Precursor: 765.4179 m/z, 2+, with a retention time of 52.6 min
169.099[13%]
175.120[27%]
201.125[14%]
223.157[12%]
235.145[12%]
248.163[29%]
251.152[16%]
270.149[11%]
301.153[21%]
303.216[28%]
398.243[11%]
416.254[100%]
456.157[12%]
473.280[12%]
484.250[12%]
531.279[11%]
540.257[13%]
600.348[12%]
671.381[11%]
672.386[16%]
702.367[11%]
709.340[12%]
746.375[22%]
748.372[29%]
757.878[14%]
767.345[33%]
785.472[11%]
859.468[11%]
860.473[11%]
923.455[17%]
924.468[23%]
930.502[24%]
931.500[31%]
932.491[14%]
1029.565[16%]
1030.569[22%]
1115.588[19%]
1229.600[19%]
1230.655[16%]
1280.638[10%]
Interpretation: [Carbamidomethyl]-KDSLVAISQDPATK - 0.45; else K[Carbamidomethyl]DSLVAISQDPATK - 0.25; else another sequence or form - 0.30
The site of the modification is ambiguous.
Peak labels (top candidate):
  248.163 y2
  270.149 int(PAT)
  301.153 b2
  398.243 y4-H2O
  416.254 y4
  484.250 b4-NH3
  531.279 y5
  600.348 b5
  671.381 b6
  746.375 y7
  859.468 y8
  860.473 y8 13C
  930.502 y9
  1029.565 y10

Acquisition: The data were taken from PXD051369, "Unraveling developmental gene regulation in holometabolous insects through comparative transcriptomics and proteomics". The biological material was derived from Bombyx mori. Recorded for this sample: material: whole animal; time: egg, freshly laid (white); stage: egg. The protease here was trypsin. How were the spectra acquired? On Orbitrap Exploris 480, using HCD.